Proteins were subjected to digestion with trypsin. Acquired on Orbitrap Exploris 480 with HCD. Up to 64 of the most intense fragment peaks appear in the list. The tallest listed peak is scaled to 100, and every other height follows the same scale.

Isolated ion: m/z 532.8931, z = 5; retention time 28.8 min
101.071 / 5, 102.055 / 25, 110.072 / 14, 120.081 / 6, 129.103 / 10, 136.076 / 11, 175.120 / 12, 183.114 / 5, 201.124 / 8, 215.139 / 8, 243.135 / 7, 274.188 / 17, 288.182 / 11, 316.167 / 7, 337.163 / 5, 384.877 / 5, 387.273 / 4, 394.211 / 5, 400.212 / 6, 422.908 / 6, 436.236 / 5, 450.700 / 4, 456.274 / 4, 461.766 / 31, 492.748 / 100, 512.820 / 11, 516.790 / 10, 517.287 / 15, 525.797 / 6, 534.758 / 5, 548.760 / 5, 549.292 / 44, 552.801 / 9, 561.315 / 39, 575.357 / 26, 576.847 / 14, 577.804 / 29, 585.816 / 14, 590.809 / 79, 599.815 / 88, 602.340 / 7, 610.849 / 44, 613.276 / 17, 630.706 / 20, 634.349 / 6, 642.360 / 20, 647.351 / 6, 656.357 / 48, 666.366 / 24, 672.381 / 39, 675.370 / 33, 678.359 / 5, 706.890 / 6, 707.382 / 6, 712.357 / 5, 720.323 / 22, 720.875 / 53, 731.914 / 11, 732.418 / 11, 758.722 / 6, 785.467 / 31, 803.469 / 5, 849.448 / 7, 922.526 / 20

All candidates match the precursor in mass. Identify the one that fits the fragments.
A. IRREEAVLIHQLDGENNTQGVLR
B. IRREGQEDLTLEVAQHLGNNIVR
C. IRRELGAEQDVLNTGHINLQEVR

Candidate B: IRREGQEDLTLEVAQHLGNNIVR. For the b and y ions, the match counts are 3 for A, 19 for B and 3 for C.

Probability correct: 0.99
Peak annotations:
492.748  b8++
599.815  b10++
590.809  b10-H2O++
720.875  b12++
656.357  b11++
610.849  y11++
549.292  b9++
561.315  y10++
672.381  y6
675.370  y12++
461.766  y8++
785.467  y7
102.055  imm(E)
666.366  y12-H2O++
922.526  y8
274.188  y2
517.287  y9-NH3++
110.072  imm(H)
175.120  y1
732.418  y13++ isotope
731.914  y13++
552.801  y10-NH3++
215.139  int(LT)
243.135  int(LE)
602.340  y11-NH3++
758.722  b20+++
400.212  b10+++
525.797  y9++
647.351  b11-H2O++
337.163  int(AQH)
101.071  imm(Q)
387.273  y3